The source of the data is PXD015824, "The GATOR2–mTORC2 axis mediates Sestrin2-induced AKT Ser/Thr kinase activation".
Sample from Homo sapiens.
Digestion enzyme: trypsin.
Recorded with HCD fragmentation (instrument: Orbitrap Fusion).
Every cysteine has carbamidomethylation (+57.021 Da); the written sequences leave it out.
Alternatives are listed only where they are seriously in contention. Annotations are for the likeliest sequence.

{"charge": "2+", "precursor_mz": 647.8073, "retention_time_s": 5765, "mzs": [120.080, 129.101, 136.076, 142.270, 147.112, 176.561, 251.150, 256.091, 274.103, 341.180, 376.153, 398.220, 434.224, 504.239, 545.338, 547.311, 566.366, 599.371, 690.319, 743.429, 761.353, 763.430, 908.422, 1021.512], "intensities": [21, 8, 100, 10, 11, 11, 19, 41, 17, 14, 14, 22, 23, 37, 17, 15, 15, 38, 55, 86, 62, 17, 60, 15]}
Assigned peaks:
* 761.353 = y7
* 908.422 = y8
* 690.319 = y6
* 256.091 = b3-H2O
* 504.239 = y5
* 120.080 = F immonium
* 274.103 = b3
* 1021.512 = y9
* 147.112 = y1
* 129.101 = y1-H2O
Proposed sequence: DGTLFAWGNGEK - very high, 99%
Theoretical neutral mass: 1293.5990 Da; Mass error: +0.8 ppm; Share of listed intensity explained: 45%; Bonds covered: 6 of 11; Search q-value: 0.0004; Precursor neutral mass: 1293.600 Da